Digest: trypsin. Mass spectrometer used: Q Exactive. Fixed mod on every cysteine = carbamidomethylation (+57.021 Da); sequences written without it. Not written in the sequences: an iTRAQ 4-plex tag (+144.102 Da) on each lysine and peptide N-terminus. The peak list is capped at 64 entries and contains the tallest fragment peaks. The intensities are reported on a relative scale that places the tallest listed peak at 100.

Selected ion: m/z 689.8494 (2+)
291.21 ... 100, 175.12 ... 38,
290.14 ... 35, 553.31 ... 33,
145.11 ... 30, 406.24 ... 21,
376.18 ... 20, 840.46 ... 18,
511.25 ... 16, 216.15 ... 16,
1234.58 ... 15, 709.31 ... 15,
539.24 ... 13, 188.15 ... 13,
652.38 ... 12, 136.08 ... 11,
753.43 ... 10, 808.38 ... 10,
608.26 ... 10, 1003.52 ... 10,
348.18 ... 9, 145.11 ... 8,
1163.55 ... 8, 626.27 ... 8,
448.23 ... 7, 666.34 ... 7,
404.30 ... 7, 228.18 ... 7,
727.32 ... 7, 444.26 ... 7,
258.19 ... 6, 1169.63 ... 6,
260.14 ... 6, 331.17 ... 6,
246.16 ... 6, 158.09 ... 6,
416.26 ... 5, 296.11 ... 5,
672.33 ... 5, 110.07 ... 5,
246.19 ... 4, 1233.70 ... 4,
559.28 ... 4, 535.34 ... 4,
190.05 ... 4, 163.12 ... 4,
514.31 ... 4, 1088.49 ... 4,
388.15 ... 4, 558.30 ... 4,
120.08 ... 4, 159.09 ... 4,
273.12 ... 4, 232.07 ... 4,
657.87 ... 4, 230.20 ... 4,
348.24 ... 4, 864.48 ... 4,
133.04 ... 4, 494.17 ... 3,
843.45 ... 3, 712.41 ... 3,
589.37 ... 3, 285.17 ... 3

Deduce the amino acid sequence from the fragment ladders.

Given a precursor m/z of 689.8494 and a charge of 2+, the neutral mass equals 1377.684 Da.

y series, C-terminal residue first, counted from water plus a proton (19.018):
y1 291.21: +272.19 = K(+144.10)
y2 406.24: +115.03 = D
y3 553.31: +147.07 = F
y4 652.38: +99.07 = V
y5 753.43: +101.05 = T
y6 840.46: +87.03 = S
y7 1003.52: +163.06 = Y
y8 1163.55: +160.03 = C(+57.02)
MH+ exceeds the last y ion by 215.14, corresponding to A with the terminal +144.10

In the b series, reading runs from the N-terminus and begins at a proton (1.007):
b1 216.15: +215.14 = A with the terminal +144.10
b2 376.18: +160.03 = C(+57.02)
b3 539.24: +163.06 = Y
b4 626.27: +87.03 = S
b5 727.32: +101.05 = T
b? 1088.49: +361.17 = an unread stretch
From the last b ion to the whole peptide (MH+, less water): 272.19 = K(+144.10)

Spectrum assigned to ACYSTVFDK (calc. 1377.684 Da).

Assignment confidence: confident
Identified fragments: 291.21 (y1), 553.31 (y3), 145.11 (tag ion), 406.24 (y2), 376.18 (b2), 840.46 (y6), 511.25 (a3), 216.15 (b1), 709.31 (b5-H2O), 539.24 (b3), 188.15 (a1), 652.38 (y4), 136.08 (imm(Y)), 753.43 (y5), 808.38 (b6-H2O), 608.26 (b4-H2O), 1003.52 (y7), 348.18 (a2), 1163.55 (y8), 626.27 (b4), 727.32 (b5), 1088.49 (b8), 120.08 (imm(F)), 133.04 (imm(C(cam)))